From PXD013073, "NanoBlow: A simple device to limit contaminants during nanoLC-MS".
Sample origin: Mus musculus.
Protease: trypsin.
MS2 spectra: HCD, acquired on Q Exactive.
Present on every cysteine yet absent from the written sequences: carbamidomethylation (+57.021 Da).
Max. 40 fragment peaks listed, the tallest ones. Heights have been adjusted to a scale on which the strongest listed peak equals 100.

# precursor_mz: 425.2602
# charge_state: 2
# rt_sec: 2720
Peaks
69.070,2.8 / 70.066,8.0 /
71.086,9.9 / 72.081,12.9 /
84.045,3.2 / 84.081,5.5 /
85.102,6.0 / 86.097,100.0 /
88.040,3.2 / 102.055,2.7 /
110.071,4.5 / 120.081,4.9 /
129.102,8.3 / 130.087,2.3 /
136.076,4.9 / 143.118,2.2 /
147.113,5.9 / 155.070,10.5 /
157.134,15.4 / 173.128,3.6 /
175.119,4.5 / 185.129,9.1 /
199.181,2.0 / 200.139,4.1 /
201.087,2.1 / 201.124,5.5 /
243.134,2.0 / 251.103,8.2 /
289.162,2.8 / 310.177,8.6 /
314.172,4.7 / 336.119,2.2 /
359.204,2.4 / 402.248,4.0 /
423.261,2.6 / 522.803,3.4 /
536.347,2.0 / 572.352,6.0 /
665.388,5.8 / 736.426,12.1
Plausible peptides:
1. IAELIYK [99%]
Modifications: none
Molecular formula: C41H68N8O11
Calculated mass: 848.5008 Da
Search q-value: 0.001
Stretches of unproven order: none
Peak assignments:
84.045 → immonium E-H2O
84.081 → immonium K-NH3
86.097 → immonium L/I
102.055 → immonium E
129.102 → y1-H2O
130.087 → y1-NH3
136.076 → immonium Y
147.113 → y1
157.134 → a2
185.129 → b2
201.087 → internal-AE
243.134 → internal-EL
310.177 → y2
314.172 → b3
423.261 → y3
536.347 → y4
665.388 → y5
736.426 → y6